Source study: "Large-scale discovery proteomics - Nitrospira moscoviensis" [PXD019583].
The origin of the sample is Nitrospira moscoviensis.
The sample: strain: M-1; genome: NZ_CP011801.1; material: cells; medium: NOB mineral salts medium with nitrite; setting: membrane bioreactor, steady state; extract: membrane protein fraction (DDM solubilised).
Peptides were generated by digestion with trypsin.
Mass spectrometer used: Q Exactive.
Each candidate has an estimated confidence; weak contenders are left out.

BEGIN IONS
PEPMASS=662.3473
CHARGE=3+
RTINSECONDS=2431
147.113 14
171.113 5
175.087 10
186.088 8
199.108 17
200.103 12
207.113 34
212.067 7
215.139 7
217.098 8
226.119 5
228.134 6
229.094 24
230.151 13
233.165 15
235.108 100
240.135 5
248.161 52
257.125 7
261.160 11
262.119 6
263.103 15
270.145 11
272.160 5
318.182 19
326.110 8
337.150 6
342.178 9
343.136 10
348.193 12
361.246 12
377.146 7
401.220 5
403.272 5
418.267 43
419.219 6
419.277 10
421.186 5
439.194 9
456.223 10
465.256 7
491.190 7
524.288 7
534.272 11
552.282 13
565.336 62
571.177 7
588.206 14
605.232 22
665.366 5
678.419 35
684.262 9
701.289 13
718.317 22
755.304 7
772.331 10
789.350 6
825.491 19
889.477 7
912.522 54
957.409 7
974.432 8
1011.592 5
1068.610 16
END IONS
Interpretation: DFNNNLAQGVSFIFGITK
Certainty: almost certain
PTMs: none
Chemical formula: C91H137N23O27
Error: +7.4 ppm
Matched intensity: 76%
Cleavages seen: 16 of 17
From protein: Transporter (NITMOv2_1616, A0A0K2GAS0)
Precursor neutral mass: 1984.020 Da
Order not shown by the fragments: D1-F2
Matched peaks: a2 = 235.11, y5 = 565.34, y8 = 912.52, y2 = 248.16, y4 = 418.27, y6 = 678.42, int(NN) = 229.09, b5 = 605.23, b6 = 718.32, int(IFG) = 318.18, y7 = 825.49, y10 = 1068.61, b2 = 263.10, int(FI-CO) = 233.17, b5-NH3 = 588.21, y1 = 147.11, b6-NH3 = 701.29, y2-H2O = 230.15, int(AQ) = 200.10, int(SFI) = 348.19, y3 = 361.25, int(FI) = 261.16, int(NNN) = 343.14, b7-NH3 = 772.33, int(NNNL) = 456.22, int(NNL) = 342.18, b9 = 974.43, int(QG) = 186.09, int(AQG) = 257.13, b9-NH3 = 957.41, b3 = 377.15, int(IT) = 215.14, b4 = 491.19, int(FN) = 262.12, b7 = 789.35, int(NL) = 228.13, int(GIT) = 272.16, y9 = 1011.59, int(GI) = 171.11